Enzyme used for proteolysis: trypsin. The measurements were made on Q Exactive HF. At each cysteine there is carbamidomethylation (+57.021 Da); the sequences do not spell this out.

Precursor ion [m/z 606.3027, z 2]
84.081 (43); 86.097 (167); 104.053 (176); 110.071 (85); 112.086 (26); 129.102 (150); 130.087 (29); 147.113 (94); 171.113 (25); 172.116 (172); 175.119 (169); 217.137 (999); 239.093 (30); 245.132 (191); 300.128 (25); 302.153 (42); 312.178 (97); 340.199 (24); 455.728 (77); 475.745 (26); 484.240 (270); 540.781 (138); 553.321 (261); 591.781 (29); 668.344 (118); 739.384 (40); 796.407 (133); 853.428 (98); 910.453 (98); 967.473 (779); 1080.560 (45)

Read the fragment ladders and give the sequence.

The precursor at m/z 606.3027, charge 2+, has a neutral mass of 1210.591 Da.

Here is the y series, read from the C-terminus and starting from water plus a proton (19.018):
y1 175.119: +156.101 = R
y2 312.178: +137.059 = H
y ion 553.321: +241.143 = possibly L/I + Q (order not shown)
y ion 668.344: +115.023 = D
y ion 739.384: +71.040 = A
y ion 796.407: +57.023 = G
y ion 853.428: +57.021 = G
y ion 910.453: +57.025 = G
y ion 967.473: +57.020 = G
y ion 1080.560: +113.087 = L/I
Last y ion to whole peptide (MH+): 131.04 = M

Series: b; read from: N-terminus; start: a proton (1.007):
b2 245.132: +244.125 = possibly F + P, or L/I + M (order not shown)
b3 302.153: +57.021 = G

Putting the steps together: MLGGGGAD<241.143>HR. This is not a full sequence. Each L may be isoleucine.

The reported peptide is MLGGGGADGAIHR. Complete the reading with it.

GAI accounts for the 241.143 gap (calc. 241.143).
Its calculated mass is 1210.588 Da, and the precursor gives 1210.591.

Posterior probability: 99%
Ion assignments:
* 217.137 = a_2
* 967.473 = y_11
* 484.240 = y_11++
* 553.321 = y_5
* 245.132 = b_2
* 104.053 = imm M
* 175.119 = y_1
* 86.097 = imm L/I
* 540.781 = y_12++
* 796.407 = y_8
* 668.344 = y_6
* 853.428 = y_9
* 910.453 = y_10
* 312.178 = y_2
* 110.071 = imm H
* 455.728 = y_10++
* 1080.560 = y_12
* 302.153 = b_3
* 739.384 = y_7
* 112.086 = imm R-NH3
* 171.113 = internal-LG